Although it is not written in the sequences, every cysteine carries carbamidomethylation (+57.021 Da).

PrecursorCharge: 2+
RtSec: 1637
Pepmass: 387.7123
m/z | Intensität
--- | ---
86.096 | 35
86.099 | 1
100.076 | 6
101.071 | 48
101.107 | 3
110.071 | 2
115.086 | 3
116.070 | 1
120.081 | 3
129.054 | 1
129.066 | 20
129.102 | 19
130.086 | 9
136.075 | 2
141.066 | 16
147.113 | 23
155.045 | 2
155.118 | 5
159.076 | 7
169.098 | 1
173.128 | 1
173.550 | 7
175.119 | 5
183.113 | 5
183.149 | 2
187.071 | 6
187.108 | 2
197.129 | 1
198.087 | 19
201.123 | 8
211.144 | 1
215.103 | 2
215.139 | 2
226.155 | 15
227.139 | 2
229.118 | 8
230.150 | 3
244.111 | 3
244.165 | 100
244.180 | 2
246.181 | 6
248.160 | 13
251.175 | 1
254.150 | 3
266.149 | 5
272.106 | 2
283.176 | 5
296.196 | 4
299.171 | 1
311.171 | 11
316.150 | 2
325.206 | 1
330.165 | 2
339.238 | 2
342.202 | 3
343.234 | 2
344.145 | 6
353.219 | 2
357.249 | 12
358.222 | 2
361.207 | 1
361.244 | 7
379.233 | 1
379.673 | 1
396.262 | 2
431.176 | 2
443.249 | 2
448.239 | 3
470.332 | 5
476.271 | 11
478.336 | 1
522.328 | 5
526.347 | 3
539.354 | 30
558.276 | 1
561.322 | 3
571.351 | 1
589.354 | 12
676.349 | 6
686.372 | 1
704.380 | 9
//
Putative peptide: KPSM(+15.99)APK (35%)
Measured neutral mass: 773.410 Da
Fragment annotation:
| m/z | ion |
|---|---|
| 147.113 | y(1) |
| 244.165 | y(2) |
| 226.155 | b(2) |
| 129.102 | y(1)-18 |
| 130.086 | y(1)-17 |
| 227.139 | y(2)-17 |
| 101.107 | a(1) |
Further peaks fit a co-eluting peptide: VDISDVK (2+), giving b(2) 215.103, y(2) 246.181, y(3) 361.207, y(4) 448.239, y(5) 561.322, y(6) 676.349

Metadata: Taxonomy: Mus musculus. Sample conditions: material: macrophage protein extract; treatment: LPS stimulation overnight; dose: 500 ng/ml LPS; extract: immunoprecipitation with biotinylated monoclonal antibody. Protein cleavage by trypsin. Peptides were fragmented with HCD and the spectra were recorded on Orbitrap Fusion Lumos.